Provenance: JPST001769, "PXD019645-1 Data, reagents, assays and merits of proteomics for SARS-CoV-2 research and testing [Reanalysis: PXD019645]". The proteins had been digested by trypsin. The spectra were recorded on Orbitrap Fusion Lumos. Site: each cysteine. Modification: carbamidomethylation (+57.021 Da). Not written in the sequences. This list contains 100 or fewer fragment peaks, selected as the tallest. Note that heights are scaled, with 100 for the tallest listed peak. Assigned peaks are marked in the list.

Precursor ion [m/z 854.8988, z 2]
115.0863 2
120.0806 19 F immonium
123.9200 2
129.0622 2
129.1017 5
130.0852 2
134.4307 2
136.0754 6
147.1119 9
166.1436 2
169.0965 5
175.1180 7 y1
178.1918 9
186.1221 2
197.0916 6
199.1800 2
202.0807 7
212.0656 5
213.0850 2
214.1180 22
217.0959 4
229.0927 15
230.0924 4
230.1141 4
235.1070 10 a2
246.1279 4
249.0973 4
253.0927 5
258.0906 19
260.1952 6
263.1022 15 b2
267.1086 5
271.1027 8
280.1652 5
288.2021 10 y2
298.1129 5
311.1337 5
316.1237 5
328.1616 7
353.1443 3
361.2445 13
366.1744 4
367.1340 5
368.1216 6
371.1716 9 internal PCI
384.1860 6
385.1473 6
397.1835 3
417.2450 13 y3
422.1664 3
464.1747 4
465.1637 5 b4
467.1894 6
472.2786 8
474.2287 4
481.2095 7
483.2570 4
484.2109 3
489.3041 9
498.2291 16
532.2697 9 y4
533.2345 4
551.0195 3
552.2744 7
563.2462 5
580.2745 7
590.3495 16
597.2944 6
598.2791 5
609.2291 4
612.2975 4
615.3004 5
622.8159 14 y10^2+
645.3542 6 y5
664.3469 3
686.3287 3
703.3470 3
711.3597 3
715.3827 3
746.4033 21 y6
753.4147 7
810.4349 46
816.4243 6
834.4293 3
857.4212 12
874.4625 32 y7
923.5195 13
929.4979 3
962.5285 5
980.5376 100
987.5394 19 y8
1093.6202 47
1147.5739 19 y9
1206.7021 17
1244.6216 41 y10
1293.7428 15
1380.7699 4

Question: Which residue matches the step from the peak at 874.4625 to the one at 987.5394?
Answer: They sit 113.0769 apart, and that matches leucine or isoleucine (L/I) (residue mass 113.0841).

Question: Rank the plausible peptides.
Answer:
#1 FDSDPCIQTIDEIR	99%

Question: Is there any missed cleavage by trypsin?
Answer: No missed cleavages.